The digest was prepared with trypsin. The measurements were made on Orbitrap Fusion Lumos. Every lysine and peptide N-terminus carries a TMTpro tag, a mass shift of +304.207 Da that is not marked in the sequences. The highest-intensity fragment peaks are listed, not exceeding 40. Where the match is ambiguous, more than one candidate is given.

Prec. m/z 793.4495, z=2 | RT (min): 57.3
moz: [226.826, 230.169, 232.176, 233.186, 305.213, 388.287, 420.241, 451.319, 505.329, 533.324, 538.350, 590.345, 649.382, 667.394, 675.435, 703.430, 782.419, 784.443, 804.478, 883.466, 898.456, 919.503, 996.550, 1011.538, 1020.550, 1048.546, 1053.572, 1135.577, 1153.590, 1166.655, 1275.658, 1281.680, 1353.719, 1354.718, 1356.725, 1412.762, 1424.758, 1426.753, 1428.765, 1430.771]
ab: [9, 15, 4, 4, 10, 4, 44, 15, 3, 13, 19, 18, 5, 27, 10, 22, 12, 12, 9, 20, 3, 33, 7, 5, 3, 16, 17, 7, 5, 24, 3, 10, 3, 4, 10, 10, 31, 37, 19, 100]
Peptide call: DLGLTDESK, confident
Modified residues: only the fixed ones | Formula: C56[13C]14H118N12[15N]4O24 | Explained intensity: 56% | Backbone bonds with an ion: 8 of 8 | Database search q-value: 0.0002 | Neutral mass: 1584.884 Da
Ion assignments:
  305.213 intact tag
  420.241 b(1)
  451.319 y(1)
  505.329 a(2)
  533.324 b(2)
  538.350 y(2)
  590.345 b(3)
  649.382 y(3)-H2O
  667.394 y(3)
  675.435 a(4)
  703.430 b(4)
  782.419 y(4)
  784.443 precursor-H2O++
  804.478 b(5)
  883.466 y(5)
  919.503 b(6)
  996.550 y(6)
  1020.550 a(7)
  1048.546 b(7)
  1053.572 y(7)
  1135.577 b(8)
  1166.655 y(8)